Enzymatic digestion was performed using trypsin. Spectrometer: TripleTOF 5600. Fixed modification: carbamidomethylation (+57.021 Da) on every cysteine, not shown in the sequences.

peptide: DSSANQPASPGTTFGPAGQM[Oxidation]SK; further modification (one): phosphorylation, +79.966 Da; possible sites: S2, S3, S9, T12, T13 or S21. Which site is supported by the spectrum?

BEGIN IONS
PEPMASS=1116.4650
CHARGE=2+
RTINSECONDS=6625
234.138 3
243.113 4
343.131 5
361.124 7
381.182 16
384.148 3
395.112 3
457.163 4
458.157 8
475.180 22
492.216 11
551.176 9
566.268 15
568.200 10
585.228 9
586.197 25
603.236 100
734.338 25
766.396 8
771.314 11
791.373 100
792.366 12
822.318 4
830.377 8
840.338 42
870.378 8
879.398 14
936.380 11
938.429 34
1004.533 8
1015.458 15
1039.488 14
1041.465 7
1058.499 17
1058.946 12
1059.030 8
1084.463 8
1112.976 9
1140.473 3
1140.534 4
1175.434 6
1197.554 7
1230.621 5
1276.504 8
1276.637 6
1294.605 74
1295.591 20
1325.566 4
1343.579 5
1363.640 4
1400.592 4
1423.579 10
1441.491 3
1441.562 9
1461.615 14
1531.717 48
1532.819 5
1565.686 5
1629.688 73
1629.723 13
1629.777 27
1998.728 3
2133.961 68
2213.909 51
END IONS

S9 is the site: DSSANQPAS[Phospho]PGTTFGPAGQM[Oxidation]SK. Take y11 at 1140.534, y12 at 1197.554 and y13 at 1294.605: this evidence fits S9 and not T12. What is seen for y10 at 1039.488, y12 at 1197.554 and y13 at 1294.605 fits S9 and does not fit T13. ion(s): b5 at 475.180, b6 at 603.236 and y16 at 1629.688 | fits: S9 | does not fit: S3.

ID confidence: firm
Annotated peaks: 381.18: y3, 566.27: y5, 734.34: y7, 791.37: y8, 938.43: y9, 1039.49: y10, 1140.53: y11, 1197.55: y12, 1294.61: y13, 1461.62: y14, 1629.69: y16, 879.40: y17++, 1015.46: y20++, 1058.95: y21++, 475.18: b5, 603.24: b6, 771.31: b8, 1441.56: b14, 492.22: y4-NH3, 1363.64: y14-H3PO4, 1531.72: y16-H3PO4, 830.38: y17-H3PO4++, 870.38: y17-H2O++, 343.13: b4-H2O, 457.16: b5-H2O, 458.16: b5-NH3, 585.23: b6-H2O, 840.34: b9-H3PO4, 1175.43: b12-H2O, 1276.50: b13-H2O, 1343.58: b14-H3PO4, 1423.58: b14-H2O, 1400.59: b15-H3PO4, 1084.46: prec-CH4SO++